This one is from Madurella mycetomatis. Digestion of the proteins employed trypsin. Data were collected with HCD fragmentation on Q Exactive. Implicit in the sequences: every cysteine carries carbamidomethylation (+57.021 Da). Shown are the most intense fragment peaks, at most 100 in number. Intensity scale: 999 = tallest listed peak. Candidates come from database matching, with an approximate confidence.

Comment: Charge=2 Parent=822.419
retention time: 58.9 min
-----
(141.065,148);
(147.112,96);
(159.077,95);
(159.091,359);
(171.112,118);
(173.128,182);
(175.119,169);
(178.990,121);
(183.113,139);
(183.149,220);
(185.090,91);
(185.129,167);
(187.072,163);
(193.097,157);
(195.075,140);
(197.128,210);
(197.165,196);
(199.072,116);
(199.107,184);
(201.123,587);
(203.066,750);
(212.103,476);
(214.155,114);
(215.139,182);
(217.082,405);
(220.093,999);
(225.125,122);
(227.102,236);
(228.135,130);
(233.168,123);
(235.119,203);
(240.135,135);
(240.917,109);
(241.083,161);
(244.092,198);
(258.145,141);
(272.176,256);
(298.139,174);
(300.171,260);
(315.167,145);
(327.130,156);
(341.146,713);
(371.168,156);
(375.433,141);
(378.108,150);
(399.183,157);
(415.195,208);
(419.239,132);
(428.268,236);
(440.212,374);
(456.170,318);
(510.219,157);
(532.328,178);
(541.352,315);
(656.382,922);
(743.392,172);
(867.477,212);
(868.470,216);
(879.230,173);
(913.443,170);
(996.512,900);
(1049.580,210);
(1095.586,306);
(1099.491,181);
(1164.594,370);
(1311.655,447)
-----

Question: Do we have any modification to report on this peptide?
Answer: Negative.

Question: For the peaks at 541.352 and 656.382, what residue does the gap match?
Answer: The step is 115.030; aspartate (D) has residue mass 115.027 and matches it.

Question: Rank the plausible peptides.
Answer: KIWLDPNEVSEISN 99%

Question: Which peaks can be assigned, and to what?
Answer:
y2: 220.093
b5: 656.382
b8: 996.512
y2-NH3: 203.066
internal PNE: 341.146
b11: 1311.655
b10-H2O: 1164.594
imm. W: 159.091
b4: 541.352
b9: 1095.586
b3: 428.268
b7: 867.477
internal DPN: 327.130
y3-H2O: 315.167

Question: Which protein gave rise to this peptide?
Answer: Ribosomal protein L19 (MMYC01_202658, A0A175WD33), residues 39 to 52.

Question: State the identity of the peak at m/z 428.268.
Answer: For m/z 428.268, the assignment is b3: the first 3 residues (KIW), charge 1+.

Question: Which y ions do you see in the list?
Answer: y2.

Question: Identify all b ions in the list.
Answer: b3, b4, b5, b7, b8, b9 and b11.